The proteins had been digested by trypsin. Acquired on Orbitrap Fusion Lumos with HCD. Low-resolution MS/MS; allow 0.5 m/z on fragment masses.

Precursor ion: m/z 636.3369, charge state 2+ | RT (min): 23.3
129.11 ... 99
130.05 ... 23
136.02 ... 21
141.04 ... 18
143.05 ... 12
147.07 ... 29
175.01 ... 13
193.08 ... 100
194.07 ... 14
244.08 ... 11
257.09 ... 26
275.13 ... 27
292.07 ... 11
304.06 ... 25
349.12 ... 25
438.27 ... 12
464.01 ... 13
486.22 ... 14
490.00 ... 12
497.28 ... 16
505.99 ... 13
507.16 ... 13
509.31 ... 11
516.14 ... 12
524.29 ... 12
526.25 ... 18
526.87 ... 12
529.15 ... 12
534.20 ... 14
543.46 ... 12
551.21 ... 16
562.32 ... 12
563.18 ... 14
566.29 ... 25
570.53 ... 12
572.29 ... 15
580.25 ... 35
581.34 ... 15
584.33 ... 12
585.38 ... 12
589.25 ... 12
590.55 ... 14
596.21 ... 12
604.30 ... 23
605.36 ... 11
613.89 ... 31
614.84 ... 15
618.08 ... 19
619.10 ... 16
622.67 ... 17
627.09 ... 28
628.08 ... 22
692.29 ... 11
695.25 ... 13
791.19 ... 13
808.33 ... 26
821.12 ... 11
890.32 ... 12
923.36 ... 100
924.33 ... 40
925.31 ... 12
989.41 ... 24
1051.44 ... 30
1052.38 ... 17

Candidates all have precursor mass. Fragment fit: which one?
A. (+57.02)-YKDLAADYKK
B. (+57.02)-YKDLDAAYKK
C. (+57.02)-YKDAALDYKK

B = (+57.02)-YKDLDAAYKK.

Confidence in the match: 90%
Peak assignments: 129.11 is y1-18, 136.02 is Y immonium, 147.07 is y1, 193.08 is a1, 257.09 is y2-18, 275.13 is y2, 349.12 is b2, 438.27 is y3, 464.01 is b3, 509.31 is y4, 526.25 is y9^2+, 580.25 is y5, 581.34 is y5 isotope, 692.29 is b5, 695.25 is y6, 808.33 is y7, 923.36 is y8, 924.33 is y8 isotope, 1051.44 is y9, 1052.38 is y9 isotope